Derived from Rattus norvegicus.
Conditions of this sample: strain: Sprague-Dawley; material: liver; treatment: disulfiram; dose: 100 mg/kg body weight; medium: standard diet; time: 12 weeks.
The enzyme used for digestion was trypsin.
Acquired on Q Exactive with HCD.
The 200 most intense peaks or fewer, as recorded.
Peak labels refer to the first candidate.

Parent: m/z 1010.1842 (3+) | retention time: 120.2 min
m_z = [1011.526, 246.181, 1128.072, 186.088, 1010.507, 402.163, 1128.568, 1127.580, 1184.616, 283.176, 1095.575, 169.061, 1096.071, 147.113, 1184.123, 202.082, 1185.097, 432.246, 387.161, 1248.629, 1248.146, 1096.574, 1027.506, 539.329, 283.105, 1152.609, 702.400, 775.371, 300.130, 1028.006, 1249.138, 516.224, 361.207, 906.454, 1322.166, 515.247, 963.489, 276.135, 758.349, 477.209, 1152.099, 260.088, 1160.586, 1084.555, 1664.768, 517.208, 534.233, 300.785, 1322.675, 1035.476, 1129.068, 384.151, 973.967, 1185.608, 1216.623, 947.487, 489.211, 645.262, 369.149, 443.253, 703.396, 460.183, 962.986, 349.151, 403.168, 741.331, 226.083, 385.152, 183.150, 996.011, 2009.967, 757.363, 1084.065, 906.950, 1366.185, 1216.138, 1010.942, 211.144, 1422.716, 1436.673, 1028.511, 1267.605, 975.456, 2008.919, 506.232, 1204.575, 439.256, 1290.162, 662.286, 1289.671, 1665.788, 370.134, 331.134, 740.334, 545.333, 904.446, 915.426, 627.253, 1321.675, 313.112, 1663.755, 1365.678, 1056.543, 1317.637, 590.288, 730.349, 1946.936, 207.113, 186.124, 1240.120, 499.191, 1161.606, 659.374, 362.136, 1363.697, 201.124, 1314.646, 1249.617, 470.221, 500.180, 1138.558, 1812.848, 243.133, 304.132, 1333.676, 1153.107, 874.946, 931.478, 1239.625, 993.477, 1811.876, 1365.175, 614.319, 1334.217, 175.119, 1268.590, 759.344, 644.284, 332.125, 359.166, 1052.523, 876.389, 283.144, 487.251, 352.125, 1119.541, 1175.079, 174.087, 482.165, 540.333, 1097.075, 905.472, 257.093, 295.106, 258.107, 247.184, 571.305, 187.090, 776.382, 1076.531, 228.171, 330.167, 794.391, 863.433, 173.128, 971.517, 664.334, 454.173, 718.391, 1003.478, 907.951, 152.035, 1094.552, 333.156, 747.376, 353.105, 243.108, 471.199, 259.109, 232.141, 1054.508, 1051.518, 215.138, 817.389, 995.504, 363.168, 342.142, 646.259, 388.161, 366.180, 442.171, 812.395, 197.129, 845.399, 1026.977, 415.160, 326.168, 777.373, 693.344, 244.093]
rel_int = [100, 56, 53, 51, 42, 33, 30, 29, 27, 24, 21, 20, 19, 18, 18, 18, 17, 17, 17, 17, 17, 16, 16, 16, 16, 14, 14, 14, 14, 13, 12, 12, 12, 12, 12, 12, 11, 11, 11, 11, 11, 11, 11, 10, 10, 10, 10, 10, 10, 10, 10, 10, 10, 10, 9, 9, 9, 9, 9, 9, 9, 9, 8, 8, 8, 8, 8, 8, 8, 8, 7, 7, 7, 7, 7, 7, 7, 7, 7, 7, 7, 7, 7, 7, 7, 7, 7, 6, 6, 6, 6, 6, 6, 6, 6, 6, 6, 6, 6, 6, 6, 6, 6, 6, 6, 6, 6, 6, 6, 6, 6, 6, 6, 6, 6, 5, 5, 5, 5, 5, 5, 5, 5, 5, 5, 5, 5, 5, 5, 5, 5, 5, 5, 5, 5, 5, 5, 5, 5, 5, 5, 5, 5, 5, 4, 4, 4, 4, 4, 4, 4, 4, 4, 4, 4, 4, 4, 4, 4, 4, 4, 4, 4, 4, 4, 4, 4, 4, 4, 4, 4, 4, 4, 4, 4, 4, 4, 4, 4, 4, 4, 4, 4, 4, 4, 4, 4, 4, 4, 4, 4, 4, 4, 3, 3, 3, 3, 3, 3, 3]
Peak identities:
246.181  y2
1128.072  y21²⁺ iso1
186.088  b2
1128.568  y21²⁺ iso2
1127.580  y21²⁺
1184.616  y22²⁺ iso1
1095.575  y21-CH4SO²⁺
169.061  b2-NH3
1096.071  y21-CH4SO²⁺ iso1
147.113  y1
1184.123  y22²⁺
202.082  int. NS
432.246  y4
387.161  b4
1248.146  y23²⁺
1096.574  y21-CH4SO²⁺ iso2
1027.506  y19²⁺
283.105  b3-NH3
775.371  b7
300.130  b3
1028.006  y19²⁺ iso1
516.224  b5-H2O
361.207  y3
906.454  y17²⁺
1322.166  y24²⁺ iso1
963.489  y18²⁺ iso1
276.135  int. FQ
758.349  b7-NH3
477.209  int. QNSF
1160.586  y11
517.208  b5-NH3
534.233  b5
1322.675  y24²⁺ iso2
1129.068  y21²⁺ iso3
645.262  b6-NH3
369.149  b4-H2O
443.253  int. ISLE
962.986  y18²⁺
349.151  int. NSF
757.363  b7-H2O
1084.065  y20²⁺
906.950  y17²⁺ iso1
1366.185  y25²⁺ iso2
1216.138  y23-CH4SO²⁺
1028.511  y19²⁺ iso2
506.232  a5
1290.162  y24-CH4SO²⁺ iso1
662.286  b6
1289.671  y24-CH4SO²⁺
370.134  b4-NH3
545.333  y5
1321.675  y24²⁺
1365.678  y25²⁺ iso1
1240.120  y23-NH3²⁺ iso1
201.124  int. IS
243.133  int. LE
1239.625  y23-NH3²⁺
1811.876  y17
1365.175  y25²⁺
644.284  b6-H2O
359.166  a4
1119.541  b21²⁺
174.087  int. NS-CO
1097.075  y21-CH4SO²⁺ iso3
905.472  y8
247.184  y2 iso1
187.090  b2 iso1
228.171  y2-H2O
330.167  int. SLE
173.128  int. IS-CO
747.376  a7
243.108  int. QN
215.138  int. LE-CO
363.168  int. SFQ
646.259  b6-NH3 iso1
388.161  b4 iso1
Top hit: GQNSFQISLEISYTGSRPASNM(+15.99)VIADVK (0.85) or other (0.15)
PTMs: oxidation on M22; Theoretical neutral mass: 3027.4972 Da; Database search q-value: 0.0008